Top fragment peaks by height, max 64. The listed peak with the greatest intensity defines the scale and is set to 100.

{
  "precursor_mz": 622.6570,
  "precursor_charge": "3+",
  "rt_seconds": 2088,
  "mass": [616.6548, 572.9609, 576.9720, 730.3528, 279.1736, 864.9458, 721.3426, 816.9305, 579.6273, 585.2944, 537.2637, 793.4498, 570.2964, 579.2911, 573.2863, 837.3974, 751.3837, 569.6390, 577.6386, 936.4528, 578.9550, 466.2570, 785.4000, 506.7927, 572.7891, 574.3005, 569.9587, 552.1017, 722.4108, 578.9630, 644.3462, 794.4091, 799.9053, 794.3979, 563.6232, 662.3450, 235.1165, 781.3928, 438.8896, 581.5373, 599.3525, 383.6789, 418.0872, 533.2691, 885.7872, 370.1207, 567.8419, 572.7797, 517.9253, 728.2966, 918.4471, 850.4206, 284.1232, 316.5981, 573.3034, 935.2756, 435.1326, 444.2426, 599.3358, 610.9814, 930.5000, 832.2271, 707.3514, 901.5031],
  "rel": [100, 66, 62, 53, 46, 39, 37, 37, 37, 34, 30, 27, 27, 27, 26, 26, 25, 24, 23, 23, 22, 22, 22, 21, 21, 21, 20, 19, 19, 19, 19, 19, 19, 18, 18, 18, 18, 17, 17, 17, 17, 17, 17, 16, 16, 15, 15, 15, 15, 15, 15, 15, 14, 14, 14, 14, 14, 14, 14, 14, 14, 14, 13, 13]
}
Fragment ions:
279.1736 y2
722.4108 y6
793.4498 y7
930.5000 y8
599.3358 y11^2
864.9458 y16^2
576.9720 y16^3
235.1165 b2
383.6789 b7^2
837.3974 b8
936.4528 b9
537.2637 b10^2
572.7797 b11^2
730.3528 b14^2
794.3979 b15^2
918.4471 b9-18
721.3426 b14-18^2
785.4000 b15-18^2
616.6548 p-18^3
284.1232 internal PAD
444.2426 internal SLDK
Peptide call: HPADFTPAVHASLDKFL
Certainty: possible
Competing matches: HPADFTPAVHASLDKFI - possible
Leucine and isoleucine cannot be told apart here.

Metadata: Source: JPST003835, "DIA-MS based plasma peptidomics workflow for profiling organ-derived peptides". Biological source: Mus musculus. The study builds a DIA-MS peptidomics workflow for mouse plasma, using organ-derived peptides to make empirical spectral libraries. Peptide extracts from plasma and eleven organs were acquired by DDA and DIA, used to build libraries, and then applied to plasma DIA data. Sample conditions: material: plasma; extract: endogenous peptide extract. The peptides were analyzed without enzymatic digestion. These spectra were measured on timsTOF HT.